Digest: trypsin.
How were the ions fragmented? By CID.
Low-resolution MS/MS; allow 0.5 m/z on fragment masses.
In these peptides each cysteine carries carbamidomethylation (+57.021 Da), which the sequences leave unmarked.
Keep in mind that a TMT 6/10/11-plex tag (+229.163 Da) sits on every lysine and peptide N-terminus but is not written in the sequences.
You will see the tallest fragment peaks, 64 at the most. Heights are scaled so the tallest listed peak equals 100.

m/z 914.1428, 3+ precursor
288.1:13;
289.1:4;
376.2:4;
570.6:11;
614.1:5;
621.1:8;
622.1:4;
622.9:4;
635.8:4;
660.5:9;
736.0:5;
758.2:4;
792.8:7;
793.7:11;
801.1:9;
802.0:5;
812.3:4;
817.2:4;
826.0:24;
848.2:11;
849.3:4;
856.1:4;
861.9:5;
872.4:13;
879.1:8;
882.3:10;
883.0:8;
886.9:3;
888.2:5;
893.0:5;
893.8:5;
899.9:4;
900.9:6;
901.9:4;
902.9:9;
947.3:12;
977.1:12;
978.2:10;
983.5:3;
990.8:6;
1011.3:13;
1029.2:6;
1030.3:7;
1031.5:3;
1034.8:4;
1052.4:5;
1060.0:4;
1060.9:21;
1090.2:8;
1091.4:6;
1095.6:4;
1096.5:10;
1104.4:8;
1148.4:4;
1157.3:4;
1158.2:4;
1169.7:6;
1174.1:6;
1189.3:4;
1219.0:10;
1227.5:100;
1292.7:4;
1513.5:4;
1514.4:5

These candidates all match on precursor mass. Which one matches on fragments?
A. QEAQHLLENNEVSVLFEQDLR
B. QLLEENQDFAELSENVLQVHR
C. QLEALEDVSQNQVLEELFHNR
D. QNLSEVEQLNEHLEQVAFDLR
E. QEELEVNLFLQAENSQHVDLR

The answer is QNLSEVEQLNEHLEQVAFDLR, option D.

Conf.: 0.99
Explained peaks: 288.1 = y2 | 621.1 = y5 | 622.1 = y5 isotope | 736.0 = y12(2+) | 801.1 = b5 | 802.0 = b5 isotope | 826.0 = b12(2+) | 848.2 = y7 | 849.3 = y7 isotope | 856.1 = y14(2+) | 872.4 = a6 | 882.3 = b13(2+) or b6-H2O | 947.3 = b14(2+) | 977.1 = y8 | 1011.3 = b7-H2O or b15(2+) | 1029.2 = b7 | 1034.8 = y17(2+) | 1060.9 = b16(2+) | 1090.2 = y9 | 1091.4 = y9 isotope | 1096.5 = b17(2+) | 1157.3 = b8 | 1227.5 = y10 | 1513.5 = b11